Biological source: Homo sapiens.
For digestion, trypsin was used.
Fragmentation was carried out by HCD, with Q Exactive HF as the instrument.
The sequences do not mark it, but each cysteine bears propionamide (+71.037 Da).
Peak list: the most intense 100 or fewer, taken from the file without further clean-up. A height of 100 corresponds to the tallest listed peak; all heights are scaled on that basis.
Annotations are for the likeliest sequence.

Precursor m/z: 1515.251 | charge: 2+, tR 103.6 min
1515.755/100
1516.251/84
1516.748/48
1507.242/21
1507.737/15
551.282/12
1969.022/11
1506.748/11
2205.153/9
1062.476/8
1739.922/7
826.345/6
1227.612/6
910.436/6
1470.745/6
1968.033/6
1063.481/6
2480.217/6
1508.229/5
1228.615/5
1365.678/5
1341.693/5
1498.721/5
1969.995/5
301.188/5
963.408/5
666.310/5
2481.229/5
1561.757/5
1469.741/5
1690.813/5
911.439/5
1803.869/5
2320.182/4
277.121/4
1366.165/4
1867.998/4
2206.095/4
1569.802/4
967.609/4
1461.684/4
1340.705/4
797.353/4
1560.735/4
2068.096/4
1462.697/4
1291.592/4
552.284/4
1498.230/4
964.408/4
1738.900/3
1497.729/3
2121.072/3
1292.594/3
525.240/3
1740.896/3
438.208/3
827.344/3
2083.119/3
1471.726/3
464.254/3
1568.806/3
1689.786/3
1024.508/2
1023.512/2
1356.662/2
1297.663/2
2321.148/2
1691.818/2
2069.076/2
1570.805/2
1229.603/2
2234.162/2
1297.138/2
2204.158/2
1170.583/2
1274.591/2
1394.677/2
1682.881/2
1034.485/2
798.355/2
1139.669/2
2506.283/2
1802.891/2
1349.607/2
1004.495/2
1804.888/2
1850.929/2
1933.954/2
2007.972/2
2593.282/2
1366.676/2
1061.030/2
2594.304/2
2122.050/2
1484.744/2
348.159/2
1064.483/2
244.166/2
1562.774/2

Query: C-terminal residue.
Lysine (K)

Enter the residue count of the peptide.
The peptide has 27 residues.

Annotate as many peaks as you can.
y2	244.166
y3	301.188
y4	464.254
y5	551.282
y6	666.310
y7	797.353
y8	910.436
y9	1023.512
y10	1170.583
y11	1227.612
y12	1340.705
y13	1469.741
y14	1568.806
y16	1738.900
y18	1968.033
y20	2204.158
b4	438.208
b5	525.240
b7	826.345
b8	963.408
b9	1062.476
b11	1291.592
b13	1461.684
b14	1560.735
b15	1689.786
b16	1802.891
b24-NH3++	1356.662
a7	798.355
a9	1034.485
parent-NH3++	1506.748
y5 iso1	552.284
b7 iso1	827.344
y8 iso1	911.439
b8 iso1	964.408
y9 iso1	1024.508
b9 iso1	1063.481
b9 iso2	1064.483
y11 iso1	1228.615
b11 iso1	1292.594
b13 iso1	1462.697
y13 iso1	1470.745
parent-NH3++ iso1	1507.242
parent-NH3++ iso2	1507.737
parent-NH3++ iso3	1508.229
y14 iso1	1569.802
y14 iso2	1570.805
y18 iso1	1969.022

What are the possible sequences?
NSVHSWDHVTQGLVELGFILMDSYGPK
Match confidence: near certain

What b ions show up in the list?
b4, b5, b7, b8, b9, b11, b13, b14, b15 and b16.